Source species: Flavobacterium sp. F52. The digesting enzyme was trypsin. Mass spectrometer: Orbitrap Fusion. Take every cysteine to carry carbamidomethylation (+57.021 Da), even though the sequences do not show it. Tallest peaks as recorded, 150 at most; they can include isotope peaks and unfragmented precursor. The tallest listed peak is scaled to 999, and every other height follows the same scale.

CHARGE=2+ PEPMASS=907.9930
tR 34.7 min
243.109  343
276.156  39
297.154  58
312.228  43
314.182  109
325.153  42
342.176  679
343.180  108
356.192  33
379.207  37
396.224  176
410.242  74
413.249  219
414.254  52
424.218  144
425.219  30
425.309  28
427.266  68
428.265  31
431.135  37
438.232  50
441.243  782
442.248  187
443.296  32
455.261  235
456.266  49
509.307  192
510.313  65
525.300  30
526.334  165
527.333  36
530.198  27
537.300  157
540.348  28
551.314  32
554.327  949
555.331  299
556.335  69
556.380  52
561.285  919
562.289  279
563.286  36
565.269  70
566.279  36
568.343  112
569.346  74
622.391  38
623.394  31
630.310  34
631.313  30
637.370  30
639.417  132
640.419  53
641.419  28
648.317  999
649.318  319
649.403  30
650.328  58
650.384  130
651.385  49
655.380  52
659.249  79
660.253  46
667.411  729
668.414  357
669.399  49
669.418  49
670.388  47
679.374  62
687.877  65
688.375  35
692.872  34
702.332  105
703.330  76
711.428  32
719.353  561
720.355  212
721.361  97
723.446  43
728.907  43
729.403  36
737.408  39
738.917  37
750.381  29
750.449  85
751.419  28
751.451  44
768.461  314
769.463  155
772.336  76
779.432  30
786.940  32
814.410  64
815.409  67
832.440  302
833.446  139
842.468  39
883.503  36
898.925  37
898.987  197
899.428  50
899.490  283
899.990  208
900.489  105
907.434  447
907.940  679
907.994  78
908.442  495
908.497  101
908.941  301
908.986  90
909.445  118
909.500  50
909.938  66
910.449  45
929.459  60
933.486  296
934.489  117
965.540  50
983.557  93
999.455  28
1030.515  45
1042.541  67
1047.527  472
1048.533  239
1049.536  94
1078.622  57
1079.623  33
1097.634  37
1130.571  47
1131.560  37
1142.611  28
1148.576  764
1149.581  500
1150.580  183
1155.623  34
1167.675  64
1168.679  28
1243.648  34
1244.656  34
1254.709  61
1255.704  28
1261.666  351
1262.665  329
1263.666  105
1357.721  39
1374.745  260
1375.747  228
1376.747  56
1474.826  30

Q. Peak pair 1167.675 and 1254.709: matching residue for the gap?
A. The gap amounts to 87.034; the matching residue is serine (S) at residue mass 87.032.

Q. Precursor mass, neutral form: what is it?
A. 1813.971 Da, from (m/z − 1.00728) × 2.

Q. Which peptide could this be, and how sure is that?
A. GGQVVLLTNTLASPSTEK (firm, 99%)

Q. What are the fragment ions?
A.
mz,ion
648.317,y6+
554.327,b6+
561.285,y5+
441.243,b5+
1148.576,y11+
667.411,b7+
342.176,b4+
719.353,y7+
1149.581,y11+ isotope
1047.527,y10+
668.414,b7+ isotope
1261.666,y12+
243.109,b3+
1262.665,y12+ isotope
649.318,y6+ isotope
768.461,b8+
832.440,y8+
555.331,b6+ isotope
933.486,y9+
899.490,precursor-NH3++
562.289,y5+ isotope
1374.745,y13+
1048.533,y10+ isotope
1375.747,y13+ isotope
413.249,a5+
720.355,y7+ isotope
899.990,precursor-NH3++ isotope
898.987,precursor-H2O++
442.248,b5+ isotope
1150.580,y11+ 2nd isotope
526.334,a6+
537.300,b6-NH3+
769.463,b8+ isotope
424.218,b5-NH3+
833.446,y8+ isotope
639.417,a7+
650.384,b7-NH3+
934.489,y9+ isotope
314.182,a4+
343.180,b4+ isotope
702.332,y7-NH3+
900.489,precursor-NH3++ 2nd isotope
1263.666,y12+ 2nd isotope
908.497,precursor++ isotope
721.361,y7+ 2nd isotope
1049.536,y10+ 2nd isotope
983.557,b10+
750.449,b8-H2O+
907.994,precursor++
703.330,y7-NH3+ isotope
556.335,b6+ 2nd isotope
815.409,y8-NH3+
687.877,y13++
1167.675,b12+
1254.709,b13+
1078.622,b11-H2O+
1376.747,y13+ 2nd isotope
640.419,a7+ isotope
414.254,a5+ isotope
965.540,b10-H2O+
669.418,b7+ 2nd isotope
651.385,b7-NH3+ isotope
1130.571,y11-H2O+
1030.515,y10-NH3+
751.451,b8-H2O+ isotope
312.228,internal-VVL
728.907,y14-NH3++
325.153,b4-NH3+
842.468,y16-NH3++
276.156,y2+
1357.721,y13-NH3+
737.408,y14++
1131.560,y11-NH3+
729.403,y14-NH3++ isotope
527.333,a6+ isotope
688.375,y13++ isotope
1244.656,y12-H2O+ isotope
1243.648,y12-H2O+
630.310,y6-H2O+
1079.623,b11-H2O+ isotope
786.940,y15++
425.219,b5-NH3+ isotope
649.403,b7-H2O+
1255.704,b13+ isotope
425.309,internal-VVLL
641.419,a7+ 2nd isotope
1168.679,b12+ isotope
Probable second peptide in the scan: ADEDVEILNIHGEGFR, charge 2, m/z 907.44; its peaks: y3+ 379.207, y5+ 565.269, b6+ 659.249, b7+ 772.336, y8+ 929.459, b9+ 999.455, y9+ 1042.541, y10+ 1155.623